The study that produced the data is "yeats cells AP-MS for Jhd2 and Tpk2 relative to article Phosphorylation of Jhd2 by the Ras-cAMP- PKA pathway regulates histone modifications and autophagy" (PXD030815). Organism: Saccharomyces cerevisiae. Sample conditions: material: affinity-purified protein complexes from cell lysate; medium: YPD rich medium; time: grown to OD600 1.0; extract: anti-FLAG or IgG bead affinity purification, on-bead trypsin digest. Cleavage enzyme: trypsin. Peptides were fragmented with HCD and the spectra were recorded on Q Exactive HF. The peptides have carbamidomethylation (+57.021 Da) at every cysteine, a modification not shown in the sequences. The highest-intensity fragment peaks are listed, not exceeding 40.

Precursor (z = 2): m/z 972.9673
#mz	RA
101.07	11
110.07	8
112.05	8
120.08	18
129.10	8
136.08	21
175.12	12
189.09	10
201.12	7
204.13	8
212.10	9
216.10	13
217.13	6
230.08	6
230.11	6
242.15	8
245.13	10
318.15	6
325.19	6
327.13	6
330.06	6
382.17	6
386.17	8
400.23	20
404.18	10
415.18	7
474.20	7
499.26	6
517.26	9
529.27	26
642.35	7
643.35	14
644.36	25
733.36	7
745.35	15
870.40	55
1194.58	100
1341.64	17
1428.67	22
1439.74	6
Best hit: TSSQLSFPNIPEDEPQR (confident)
Formula: C83H129N23O31
Monoisotopic mass: 1943.9225 Da
Bond coverage: 9 of 16
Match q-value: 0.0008
Protein: Protein PAL1 (PAL1, Q05518)
Location: 59-75
Precursor neutral mass: 1943.920 Da
Order not shown by the fragments: T1-S2, S3-Q4, P8-I10, P11-D13, P15-Q16
Peaks accounted for:
- y10, 1194.58
- y7, 870.40
- y4, 529.27
- y12, 1428.67
- y3, 400.23
- F immonium, 120.08
- y11, 1341.64
- internal SQ, 216.10
- y1, 175.12
- Q immonium, 101.07
- internal FP, 245.13
- b2, 189.09
- b4, 404.18
- internal PN, 212.10
- b5, 517.26
- b4-18, 386.17
- internal QL, 242.15
- internal LS, 201.12
- b7-18, 733.36
- internal PNI, 325.19
- internal FP-28, 217.13
- b5-18, 499.26